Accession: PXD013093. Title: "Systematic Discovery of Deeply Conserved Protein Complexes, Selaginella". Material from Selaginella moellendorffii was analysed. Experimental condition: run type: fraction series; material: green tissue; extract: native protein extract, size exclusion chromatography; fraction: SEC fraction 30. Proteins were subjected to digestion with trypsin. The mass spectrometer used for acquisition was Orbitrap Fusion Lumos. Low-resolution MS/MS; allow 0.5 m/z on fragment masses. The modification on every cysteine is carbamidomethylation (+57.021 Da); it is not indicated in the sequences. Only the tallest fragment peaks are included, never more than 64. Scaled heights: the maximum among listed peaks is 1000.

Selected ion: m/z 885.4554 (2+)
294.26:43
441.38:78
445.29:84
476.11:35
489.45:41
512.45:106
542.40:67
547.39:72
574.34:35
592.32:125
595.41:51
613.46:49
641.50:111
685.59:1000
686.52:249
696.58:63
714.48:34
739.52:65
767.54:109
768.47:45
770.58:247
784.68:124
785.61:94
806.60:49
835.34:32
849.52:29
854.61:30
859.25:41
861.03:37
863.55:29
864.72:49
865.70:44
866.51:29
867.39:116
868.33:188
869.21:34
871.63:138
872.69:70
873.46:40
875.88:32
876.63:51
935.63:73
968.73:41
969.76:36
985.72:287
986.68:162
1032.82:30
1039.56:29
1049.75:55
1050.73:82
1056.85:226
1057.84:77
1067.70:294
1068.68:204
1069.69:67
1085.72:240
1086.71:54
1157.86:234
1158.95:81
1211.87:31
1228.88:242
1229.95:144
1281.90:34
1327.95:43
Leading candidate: TPDEVATANSVPVNSLR (prob. 0.99)
Modifications: none
Molecular formula: C74H124N22O28
Explained intensity: 61%
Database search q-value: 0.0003
Precursor neutral mass: 1768.896 Da
Stretches of unproven order: T1-E4, P12-V13, N14-R17
Assignments:
294.26:43 [none]
441.38:78 [none]
445.29:84 [none]
476.11:35 [none]
489.45:41 [y4]
512.45:106 [none]
542.40:67 [b5]
547.39:72 [none]
574.34:35 [none]
592.32:125 [none]
595.41:51 [b6-H2O]
613.46:49 [b6]
641.50:111 [none]
685.59:1000 [y6]
686.52:249 [none]
696.58:63 [b7-H2O]
714.48:34 [b7]
739.52:65 [none]
767.54:109 [b8-H2O]
768.47:45 [b8-H2O M+1]
770.58:247 [none]
784.68:124 [y7]
785.61:94 [b8]
806.60:49 [none]
835.34:32 [none]
849.52:29 [none]
854.61:30 [y8-NH3]
859.25:41 [none]
861.03:37 [none]
863.55:29 [none]
864.72:49 [none]
865.70:44 [none]
866.51:29 [none]
867.39:116 [none]
868.33:188 [none]
869.21:34 [none]
871.63:138 [y8]
872.69:70 [y8 M+1]
873.46:40 [none]
875.88:32 [none]
876.63:51 [parent-H2O^2+]
935.63:73 [none]
968.73:41 [none]
969.76:36 [none]
985.72:287 [y9]
986.68:162 [b10]
1032.82:30 [none]
1039.56:29 [none]
1049.75:55 [none]
1050.73:82 [none]
1056.85:226 [y10]
1057.84:77 [y10 M+1]
1067.70:294 [b11-H2O]
1068.68:204 [none]
1069.69:67 [none]
1085.72:240 [b11]
1086.71:54 [b11 M+1]
1157.86:234 [y11]
1158.95:81 [y11 M+1]
1211.87:31 [y12-NH3]
1228.88:242 [y12]
1229.95:144 [y12 M+1]
1281.90:34 [b13]
1327.95:43 [y13]